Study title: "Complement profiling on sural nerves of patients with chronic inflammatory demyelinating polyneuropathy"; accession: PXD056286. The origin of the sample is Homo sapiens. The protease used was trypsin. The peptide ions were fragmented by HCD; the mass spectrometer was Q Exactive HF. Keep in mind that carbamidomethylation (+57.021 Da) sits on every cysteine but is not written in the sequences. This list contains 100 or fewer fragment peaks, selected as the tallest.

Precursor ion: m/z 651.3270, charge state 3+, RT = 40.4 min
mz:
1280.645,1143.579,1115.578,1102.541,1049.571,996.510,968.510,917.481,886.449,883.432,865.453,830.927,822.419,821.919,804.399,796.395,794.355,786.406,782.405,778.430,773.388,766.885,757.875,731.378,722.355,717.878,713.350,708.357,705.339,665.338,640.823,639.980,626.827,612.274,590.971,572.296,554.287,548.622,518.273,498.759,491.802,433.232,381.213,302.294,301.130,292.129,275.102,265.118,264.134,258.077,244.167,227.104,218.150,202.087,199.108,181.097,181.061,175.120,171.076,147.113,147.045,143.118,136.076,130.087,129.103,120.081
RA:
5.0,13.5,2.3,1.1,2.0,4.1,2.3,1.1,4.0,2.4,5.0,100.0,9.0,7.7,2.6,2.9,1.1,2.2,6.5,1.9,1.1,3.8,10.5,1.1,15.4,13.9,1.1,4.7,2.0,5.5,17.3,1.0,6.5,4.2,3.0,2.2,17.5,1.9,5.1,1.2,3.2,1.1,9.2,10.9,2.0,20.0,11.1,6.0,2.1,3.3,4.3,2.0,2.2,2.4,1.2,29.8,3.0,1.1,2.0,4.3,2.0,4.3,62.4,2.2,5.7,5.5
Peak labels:
ion	m/z
y1	147.113
y2	218.150
y3	381.213
y4	518.273
y5	665.338
y6	778.430
y7	865.453
y7++	433.232
y9	1049.571
y13++	717.878
y14++	782.405
y15++	830.927
y15+++	554.287
b2	292.129
y1-H2O	129.103
y1-NH3	130.087
y14-H2O++	773.388
y15-H2O++	821.919
y15-NH3++	822.419
y16-NH3++	886.449
b2-NH3	275.102
a2	264.134
internal-PE-CO	199.108
internal-PE	227.104
internal-HY	301.130
internal-PEGGRD	612.274
immonium F	120.081
immonium Y	136.076
Peptide: YQPEGGRDAISIFHYAK [0.99]
Formula: C89H130N24O26 | Theoretical neutral mass: 1950.9588 Da | Intensity explained: 63% | Species: Homo sapiens | Observed mass: 1950.959 Da | Order taken from the database: Y1-Q2, G5-D8, A9-I10